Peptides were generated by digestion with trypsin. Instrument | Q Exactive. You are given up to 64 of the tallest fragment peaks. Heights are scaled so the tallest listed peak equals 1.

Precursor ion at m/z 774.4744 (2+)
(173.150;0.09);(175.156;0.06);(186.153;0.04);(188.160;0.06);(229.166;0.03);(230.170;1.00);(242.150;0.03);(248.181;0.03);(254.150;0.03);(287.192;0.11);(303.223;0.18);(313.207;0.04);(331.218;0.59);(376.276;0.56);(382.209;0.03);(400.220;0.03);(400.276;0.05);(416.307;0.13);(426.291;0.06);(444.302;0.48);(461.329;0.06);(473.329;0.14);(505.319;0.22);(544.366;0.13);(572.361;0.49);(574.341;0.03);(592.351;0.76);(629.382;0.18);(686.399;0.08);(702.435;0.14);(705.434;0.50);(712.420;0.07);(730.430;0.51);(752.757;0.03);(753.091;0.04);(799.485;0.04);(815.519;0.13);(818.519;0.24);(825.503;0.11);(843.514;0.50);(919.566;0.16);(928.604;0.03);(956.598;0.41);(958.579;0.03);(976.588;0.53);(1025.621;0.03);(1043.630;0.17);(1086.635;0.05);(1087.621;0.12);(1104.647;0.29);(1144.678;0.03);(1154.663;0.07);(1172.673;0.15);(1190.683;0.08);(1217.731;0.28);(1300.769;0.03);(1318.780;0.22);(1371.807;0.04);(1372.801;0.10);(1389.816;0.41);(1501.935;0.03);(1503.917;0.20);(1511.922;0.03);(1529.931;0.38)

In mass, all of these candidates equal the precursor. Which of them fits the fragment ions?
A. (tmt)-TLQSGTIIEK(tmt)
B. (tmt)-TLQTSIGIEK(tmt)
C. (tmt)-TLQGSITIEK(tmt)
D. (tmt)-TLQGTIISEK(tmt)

(tmt)-TLQGTIISEK(tmt), candidate D. b and y ions with a match: 10 for A, 10 for B, 12 for C and 18 for D.

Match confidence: almost certain, 99%
Fragment matches: {"whole tag": 230.17, "y3": 592.35, "b1": 331.22, "y1": 376.28, "y7": 976.59, "b5": 730.43, "y4": 705.43, "b6": 843.51, "b3": 572.36, "b2": 444.30, "b7": 956.60, "y8": 1104.65, "y9": 1217.73, "y5": 818.52, "y2": 505.32, "b4": 629.38, "a1": 303.22, "b8": 1043.63, "y6": 919.57, "b9": 1172.67, "a5": 702.44, "a6": 815.52, "a2": 416.31, "a3": 544.37, "y8-NH3": 1087.62, "b6-H2O": 825.50, "b5-H2O": 712.42, "b9-H2O": 1154.66, "b2-H2O": 426.29, "y8-H2O": 1086.64, "b8-H2O": 1025.62, "a7": 928.60, "a9": 1144.68, "y7-H2O": 958.58, "y3-H2O": 574.34, "int LQGT": 400.22, "int LQ": 242.15}